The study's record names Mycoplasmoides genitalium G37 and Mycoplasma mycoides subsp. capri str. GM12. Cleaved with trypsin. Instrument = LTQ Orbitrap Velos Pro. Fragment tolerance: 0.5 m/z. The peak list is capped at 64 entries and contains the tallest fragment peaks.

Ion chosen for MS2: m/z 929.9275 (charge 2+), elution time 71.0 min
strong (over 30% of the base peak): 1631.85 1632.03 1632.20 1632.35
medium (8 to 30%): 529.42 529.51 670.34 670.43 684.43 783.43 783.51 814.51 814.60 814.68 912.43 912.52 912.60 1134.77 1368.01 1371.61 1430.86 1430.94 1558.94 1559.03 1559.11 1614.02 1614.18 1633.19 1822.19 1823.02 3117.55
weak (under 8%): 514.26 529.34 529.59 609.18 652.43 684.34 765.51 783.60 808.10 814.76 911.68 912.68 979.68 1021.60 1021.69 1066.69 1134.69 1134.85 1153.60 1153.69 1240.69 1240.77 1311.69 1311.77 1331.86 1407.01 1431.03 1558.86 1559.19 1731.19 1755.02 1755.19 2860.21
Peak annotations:
979.68 → y8
1066.69 → y9
1153.60 → y10
1240.69 → y11
1311.77 → y12
1371.61 → b13
684.43 → y6-NH3
Best match: DPTAYASSSYDVNPFPK
Certainty: 90%
Runners-up: none
Modifications: none
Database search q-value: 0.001